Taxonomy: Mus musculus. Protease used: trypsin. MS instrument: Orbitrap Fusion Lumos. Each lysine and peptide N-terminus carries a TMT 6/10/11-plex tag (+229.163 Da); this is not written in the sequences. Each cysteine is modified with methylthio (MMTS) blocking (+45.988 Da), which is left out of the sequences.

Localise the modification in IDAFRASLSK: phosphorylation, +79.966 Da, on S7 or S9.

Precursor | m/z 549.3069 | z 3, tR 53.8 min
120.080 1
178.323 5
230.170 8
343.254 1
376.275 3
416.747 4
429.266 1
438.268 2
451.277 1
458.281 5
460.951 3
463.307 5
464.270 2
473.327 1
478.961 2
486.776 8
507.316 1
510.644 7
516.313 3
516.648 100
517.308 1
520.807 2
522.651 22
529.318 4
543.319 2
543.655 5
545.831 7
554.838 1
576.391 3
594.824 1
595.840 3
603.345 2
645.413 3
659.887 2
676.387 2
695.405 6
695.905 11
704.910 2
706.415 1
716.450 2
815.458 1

Placement on S7 fits y2+ at 463.307 and y3+ at 576.391; placement on S9 does not. The modification lies on S7, hence IDAFRAS(ph)LSK.

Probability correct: 99%
Assignments: 516.648 parent-H3PO4+++, 230.170 tag ion, 486.776 b7-H3PO4++, 545.831 y8-H3PO4++, 458.281 b2+, 463.307 y2+, 416.747 b5++, 529.318 b3+, 376.275 y1+, 576.391 y3+, 645.413 y4-H3PO4+, 543.319 b8-H3PO4++, 716.450 y5-H3PO4+, 603.345 y9-H3PO4++, 676.387 b4+, 120.080 imm. F, 594.824 y8++, 343.254 b1+, 815.458 b5-NH3+